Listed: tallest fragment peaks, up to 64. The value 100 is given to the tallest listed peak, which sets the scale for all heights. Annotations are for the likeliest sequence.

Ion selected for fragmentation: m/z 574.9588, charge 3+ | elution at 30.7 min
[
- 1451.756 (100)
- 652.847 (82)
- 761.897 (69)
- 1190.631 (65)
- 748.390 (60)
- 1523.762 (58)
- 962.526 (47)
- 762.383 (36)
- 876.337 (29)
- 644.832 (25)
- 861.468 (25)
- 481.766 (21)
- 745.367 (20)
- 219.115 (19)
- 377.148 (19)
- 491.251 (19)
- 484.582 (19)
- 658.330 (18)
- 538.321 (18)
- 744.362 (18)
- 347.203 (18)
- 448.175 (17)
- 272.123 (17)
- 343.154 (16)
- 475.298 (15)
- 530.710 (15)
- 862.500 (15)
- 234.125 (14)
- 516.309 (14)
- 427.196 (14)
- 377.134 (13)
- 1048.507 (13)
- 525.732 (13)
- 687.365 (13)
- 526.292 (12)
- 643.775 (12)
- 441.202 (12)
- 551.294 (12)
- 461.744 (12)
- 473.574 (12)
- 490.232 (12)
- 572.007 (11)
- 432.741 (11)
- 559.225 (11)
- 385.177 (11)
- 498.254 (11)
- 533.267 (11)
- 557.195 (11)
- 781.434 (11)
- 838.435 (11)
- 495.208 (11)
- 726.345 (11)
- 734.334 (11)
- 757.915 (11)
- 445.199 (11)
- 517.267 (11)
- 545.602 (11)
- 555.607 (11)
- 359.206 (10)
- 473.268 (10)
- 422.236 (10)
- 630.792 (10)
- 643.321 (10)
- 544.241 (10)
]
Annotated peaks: 1451.76 y13, 652.85 y12²⁺, 761.90 y14²⁺, 1190.63 y11, 748.39 y7, 962.53 y9, 861.47 y8, 481.77 y9²⁺, 377.15 int(FND), 347.20 y3, 272.12 b3, 475.30 y4, 490.23 int(FNDI), 422.24 y8-H2O²⁺
Proposed peptide: AEAFNDITLSADKATR
How sure: 99%
PTMs: none; Calculated mass: 1721.8584 Da; Intensity explained: 43%; Backbone bonds with an ion: 9 of 15; Precursor neutral mass: 1721.855 Da; Order taken from the database: A1-E2, D6-I7, S10-D12, A14-R16

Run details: Sample: Caulobacter vibrioides NA1000. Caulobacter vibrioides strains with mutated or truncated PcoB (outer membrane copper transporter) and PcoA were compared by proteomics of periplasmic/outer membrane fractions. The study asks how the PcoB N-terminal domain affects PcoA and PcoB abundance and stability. Experimental condition: strain: NA1000; medium: PYE. Proteins were subjected to digestion with trypsin. Acquired on timsTOF Pro.